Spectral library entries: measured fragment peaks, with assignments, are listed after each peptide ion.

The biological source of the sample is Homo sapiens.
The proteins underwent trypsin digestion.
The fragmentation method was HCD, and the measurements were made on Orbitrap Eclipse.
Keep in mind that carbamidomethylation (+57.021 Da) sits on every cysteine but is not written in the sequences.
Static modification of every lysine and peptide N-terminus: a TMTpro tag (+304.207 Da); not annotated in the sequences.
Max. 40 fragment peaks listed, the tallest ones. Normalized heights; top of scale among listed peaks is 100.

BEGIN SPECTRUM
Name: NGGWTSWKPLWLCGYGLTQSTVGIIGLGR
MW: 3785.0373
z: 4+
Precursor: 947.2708
mass | rel_int | assignment
120.081 | 8 | 
136.076 | 7 | immonium Y
159.092 | 16 | immonium W
175.119 | 10 | y1
181.555 | 5 | 
181.562 | 100 | 
183.149 | 7 | internal PL-CO
197.128 | 7 | 
211.144 | 7 | internal PL
226.119 | 5 | 
230.114 | 5 | internal TQ
230.170 | 7 | 
305.215 | 16 | cleaved tag
331.180 | 32 | 
355.180 | 17 | 
388.288 | 13 | 
397.224 | 6 | internal PLW
402.245 | 11 | y4
451.321 | 11 | 
515.331 | 14 | y5
533.302 | 6 | b3
685.436 | 23 | y7
698.897 | 6 | 
719.378 | 7 | b4
749.427 | 12 | 
762.925 | 6 | 
763.425 | 36 | b8^2+
784.504 | 17 | y8
820.428 | 9 | b5
854.496 | 6 | 
862.430 | 4 | 
868.493 | 7 | b10^2+
885.552 | 14 | y9
907.461 | 6 | b6
962.034 | 5 | 
972.585 | 20 | y10
1018.074 | 12 | b12^2+
1100.641 | 9 | y11
1201.688 | 16 | y12
1371.796 | 6 | y14
END SPECTRUM
Est. probability: 0.99

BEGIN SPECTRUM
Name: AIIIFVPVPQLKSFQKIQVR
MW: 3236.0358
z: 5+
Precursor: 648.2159
mass | rel_int | assignment
120.081 | 72 | immonium F
169.133 | 25 | internal VP-CO
175.119 | 11 | y1
181.560 | 27 | 
197.128 | 23 | internal VP
201.123 | 8 | 
226.119 | 13 | internal PQ
230.170 | 8 | 
257.197 | 7 | 
305.215 | 12 | cleaved tag
331.180 | 37 | 
355.180 | 31 | 
359.175 | 9 | 
376.252 | 28 | b1
388.288 | 9 | 
418.299 | 10 | 
451.320 | 27 | 
489.336 | 59 | b2
508.342 | 18 | 
538.351 | 6 | y6^2+
564.404 | 7 | 
580.363 | 7 | 
601.420 | 7 | 
602.421 | 100 | b3
604.363 | 7 | 
619.065 | 8 | y10^3+
646.411 | 26 | 
694.102 | 47 | y12^3+
715.505 | 90 | b4
759.475 | 21 | y14^3+
793.481 | 13 | 
862.573 | 33 | b5
906.470 | 6 | 
906.560 | 6 | 
959.585 | 7 | 
960.082 | 13 | 
960.580 | 21 | 
963.589 | 13 | 
1040.648 | 29 | y12^2+
1309.791 | 8 | y8
END SPECTRUM
Est. probability: 0.99